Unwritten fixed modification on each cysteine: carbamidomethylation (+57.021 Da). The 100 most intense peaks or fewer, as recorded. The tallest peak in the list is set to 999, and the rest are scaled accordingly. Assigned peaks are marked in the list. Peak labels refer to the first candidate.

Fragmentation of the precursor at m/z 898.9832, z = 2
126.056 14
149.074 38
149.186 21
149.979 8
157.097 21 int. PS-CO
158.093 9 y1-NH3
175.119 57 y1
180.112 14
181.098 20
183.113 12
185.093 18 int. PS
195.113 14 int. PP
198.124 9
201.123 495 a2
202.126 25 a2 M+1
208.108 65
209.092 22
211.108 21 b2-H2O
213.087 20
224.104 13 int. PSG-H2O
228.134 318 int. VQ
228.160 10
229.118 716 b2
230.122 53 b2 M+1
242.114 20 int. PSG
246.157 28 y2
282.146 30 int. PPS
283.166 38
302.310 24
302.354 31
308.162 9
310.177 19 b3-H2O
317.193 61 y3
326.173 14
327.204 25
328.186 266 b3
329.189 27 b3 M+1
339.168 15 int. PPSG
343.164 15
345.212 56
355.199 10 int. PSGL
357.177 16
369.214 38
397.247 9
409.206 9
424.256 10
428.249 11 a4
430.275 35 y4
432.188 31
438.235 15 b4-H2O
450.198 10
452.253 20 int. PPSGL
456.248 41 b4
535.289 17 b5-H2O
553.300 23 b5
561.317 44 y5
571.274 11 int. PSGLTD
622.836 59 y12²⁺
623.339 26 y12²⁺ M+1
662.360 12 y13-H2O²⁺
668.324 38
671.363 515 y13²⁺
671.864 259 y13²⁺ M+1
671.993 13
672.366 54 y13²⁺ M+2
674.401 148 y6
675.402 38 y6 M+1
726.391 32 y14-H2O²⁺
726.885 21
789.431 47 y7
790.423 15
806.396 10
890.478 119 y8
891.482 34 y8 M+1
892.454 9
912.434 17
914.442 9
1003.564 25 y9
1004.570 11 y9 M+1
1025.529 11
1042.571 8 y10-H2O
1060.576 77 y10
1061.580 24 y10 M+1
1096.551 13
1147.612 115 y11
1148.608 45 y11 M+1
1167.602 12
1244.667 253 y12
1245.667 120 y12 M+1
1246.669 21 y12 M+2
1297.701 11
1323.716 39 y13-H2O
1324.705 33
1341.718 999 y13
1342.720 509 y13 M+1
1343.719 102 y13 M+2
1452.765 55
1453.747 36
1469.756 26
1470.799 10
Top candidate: DIVQPPSGLTDLMIAAR
Match probability: 0.99
Monoisotopic mass: 1795.9502 Da
Precursor mass error: +0.9 ppm
Share of listed intensity explained: 87%
Bonds covered: 15 of 16
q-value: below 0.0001
Neutral mass: 1795.952 Da
Residues whose order the peaks leave open: D1-I2

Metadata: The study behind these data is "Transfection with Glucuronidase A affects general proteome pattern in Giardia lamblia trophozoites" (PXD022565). Organism(s): Giardia duodenalis assemblage B. Sample conditions: strain: WBC6; material: trophozoites; genotype: wild type (untransfected); medium: modified TYI-S-33. Enzyme: trypsin. The measurements used Q Exactive HF as the mass spectrometer and HCD for fragmentation.